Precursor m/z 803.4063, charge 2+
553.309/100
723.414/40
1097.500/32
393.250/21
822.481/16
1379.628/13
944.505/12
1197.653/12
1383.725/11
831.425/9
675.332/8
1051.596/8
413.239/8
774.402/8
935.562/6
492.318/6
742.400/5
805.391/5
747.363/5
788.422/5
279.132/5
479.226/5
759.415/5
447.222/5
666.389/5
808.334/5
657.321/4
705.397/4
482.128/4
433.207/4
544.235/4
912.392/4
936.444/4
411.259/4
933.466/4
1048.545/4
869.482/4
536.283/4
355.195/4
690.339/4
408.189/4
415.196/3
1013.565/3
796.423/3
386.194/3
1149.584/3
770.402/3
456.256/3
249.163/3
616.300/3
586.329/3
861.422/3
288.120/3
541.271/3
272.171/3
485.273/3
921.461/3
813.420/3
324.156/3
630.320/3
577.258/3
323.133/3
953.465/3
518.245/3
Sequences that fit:
- LIN[Deamidated]DTLDDLIATC[Carbamidomethyl]K, 75%
- another sequence or form, 25%
Observed mass: 1604.798 Da
Interpreted peaks: y3 at 408.189, y4 at 479.226, y6 at 705.397, y9 at 1048.545, y10 at 1149.584, y12 at 1379.628

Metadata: Species: Arabidopsis thaliana. Conditions of this sample: extract: IgG bead affinity purification, in-gel tryptic digest. Proteins were cut into peptides with trypsin. MS/MS acquired on maXis.